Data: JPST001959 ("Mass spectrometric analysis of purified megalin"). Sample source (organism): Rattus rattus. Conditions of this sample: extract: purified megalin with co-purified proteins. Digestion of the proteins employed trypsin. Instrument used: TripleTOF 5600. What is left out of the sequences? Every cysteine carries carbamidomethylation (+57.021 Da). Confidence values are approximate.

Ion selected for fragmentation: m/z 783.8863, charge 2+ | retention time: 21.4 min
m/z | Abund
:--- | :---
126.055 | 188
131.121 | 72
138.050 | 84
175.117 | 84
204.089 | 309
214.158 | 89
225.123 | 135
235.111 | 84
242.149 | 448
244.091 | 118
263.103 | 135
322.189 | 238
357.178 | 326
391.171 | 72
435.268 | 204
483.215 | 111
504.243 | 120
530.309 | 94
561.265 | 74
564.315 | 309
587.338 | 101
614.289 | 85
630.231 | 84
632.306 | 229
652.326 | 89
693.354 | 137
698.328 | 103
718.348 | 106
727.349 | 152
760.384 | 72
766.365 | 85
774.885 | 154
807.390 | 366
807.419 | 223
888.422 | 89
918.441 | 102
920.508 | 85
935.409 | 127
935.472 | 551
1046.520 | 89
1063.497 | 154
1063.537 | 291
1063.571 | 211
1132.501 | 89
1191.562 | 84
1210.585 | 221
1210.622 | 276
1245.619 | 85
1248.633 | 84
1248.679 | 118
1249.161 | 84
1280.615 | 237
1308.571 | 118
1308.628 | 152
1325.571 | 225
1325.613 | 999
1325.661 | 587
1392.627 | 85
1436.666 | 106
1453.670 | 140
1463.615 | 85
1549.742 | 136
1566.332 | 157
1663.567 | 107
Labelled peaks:
y1 +R	175.117
y2 +F	322.189
y3 +L	435.268
y4 +E	564.315
y5 +E	693.354
y6 +N	807.390
y7 +Q	935.472
y8 +Q	1063.497
y9 +F	1210.585
y10 +D	1325.613
y11 +Q	1453.670
y11++	727.349
b2 +IQ	242.149
b3 +D	357.178
b4 +F	504.243
b5 +Q	632.306
b9	1132.501
b11 +LF	1392.627
y7-NH3	918.441
y10-NH3	1308.571
y11-NH3	1436.666
y11-H2O++	718.348
b2-NH3	225.123
b5-H2O	614.289
a2	214.158
prec-H2O++	774.885
QD internal	244.091
DF internal	263.103
Best match: IQDFQQNEELFR (confidence 99%)
Elemental formula: C69H103N19O23 | Monoisotopic mass: 1565.7474 Da | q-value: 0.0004 | From protein: Phytanoyl-CoA dioxygenase, peroxisomal (Phyh, P57093) | Residues: 121-132 | Measured neutral mass: 1565.758 Da